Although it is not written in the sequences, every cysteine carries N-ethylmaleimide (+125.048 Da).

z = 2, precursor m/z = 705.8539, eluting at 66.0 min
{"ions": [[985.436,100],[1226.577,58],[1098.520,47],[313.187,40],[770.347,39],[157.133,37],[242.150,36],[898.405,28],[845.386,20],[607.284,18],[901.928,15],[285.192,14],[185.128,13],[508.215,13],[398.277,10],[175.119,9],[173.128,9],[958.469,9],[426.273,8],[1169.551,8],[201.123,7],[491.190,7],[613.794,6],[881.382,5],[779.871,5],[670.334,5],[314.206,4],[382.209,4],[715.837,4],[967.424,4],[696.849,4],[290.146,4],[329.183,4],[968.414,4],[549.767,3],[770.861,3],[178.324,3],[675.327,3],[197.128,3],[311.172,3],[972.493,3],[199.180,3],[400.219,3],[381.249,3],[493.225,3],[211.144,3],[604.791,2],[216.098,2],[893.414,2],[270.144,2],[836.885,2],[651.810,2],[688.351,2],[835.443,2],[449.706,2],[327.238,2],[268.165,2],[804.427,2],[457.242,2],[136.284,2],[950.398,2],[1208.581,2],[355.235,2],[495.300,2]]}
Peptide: AIGALSQYVW(diox)DR
Confidence: 90%
PTMs: dioxidation on W10
Molecular formula: C63H95N17O20
Explained intensity: 83%
Cleavages seen: 11 of 11
Precursor neutral mass: 1409.693 Da
Order taken from the database: none
Fragment matches:
157.133,a2
173.128,internal LS-CO
175.119,y1
185.128,b2
201.123,internal LS
216.098,internal SQ
242.150,b3
285.192,a4
290.146,y2
311.172,internal LSQ-H2O
313.187,b4
329.183,internal LSQ
355.235,internal IGAL
398.277,a5
400.219,internal ALSQ
426.273,b5
449.706,y6++
491.190,y3-NH3
493.225,y7++
508.215,y3
549.767,y8++
604.791,y10-H2O++
607.284,y4
613.794,y10++
670.334,y11++
696.849,p-H2O++
770.347,y5
804.427,b8
881.382,y6-NH3
898.405,y6
967.424,y7-H2O
968.414,y7-NH3
985.436,y7
1098.520,y8
1169.551,y9
1226.577,y10

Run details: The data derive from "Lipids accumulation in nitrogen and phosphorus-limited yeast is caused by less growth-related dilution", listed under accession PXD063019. Organisms in this study: Yarrowia lipolytica and Rhodotorula toruloides. The digesting enzyme was trypsin. Fragmentation | HCD.